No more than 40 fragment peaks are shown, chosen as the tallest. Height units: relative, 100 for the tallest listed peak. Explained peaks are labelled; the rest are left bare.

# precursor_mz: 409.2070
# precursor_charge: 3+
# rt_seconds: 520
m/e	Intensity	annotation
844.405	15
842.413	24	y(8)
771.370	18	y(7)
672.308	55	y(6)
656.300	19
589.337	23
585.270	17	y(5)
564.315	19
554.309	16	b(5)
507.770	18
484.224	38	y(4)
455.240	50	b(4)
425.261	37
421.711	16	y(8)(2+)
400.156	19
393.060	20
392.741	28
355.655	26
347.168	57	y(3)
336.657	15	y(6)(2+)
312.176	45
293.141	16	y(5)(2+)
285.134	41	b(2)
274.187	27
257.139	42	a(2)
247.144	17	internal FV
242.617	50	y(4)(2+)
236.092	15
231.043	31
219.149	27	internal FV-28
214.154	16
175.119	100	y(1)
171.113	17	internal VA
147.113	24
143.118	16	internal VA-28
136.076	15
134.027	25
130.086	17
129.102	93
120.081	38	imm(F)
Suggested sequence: HFVAVSTHGDR, secure, 99%
Monoisotopic mass: 1224.6000 Da
Share of listed intensity explained: 56%
Cleavages seen: 8 of 10
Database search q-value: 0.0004
Measured neutral mass: 1224.599 Da

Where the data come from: The digestion used trypsin. Acquired on Q Exactive HF with HCD.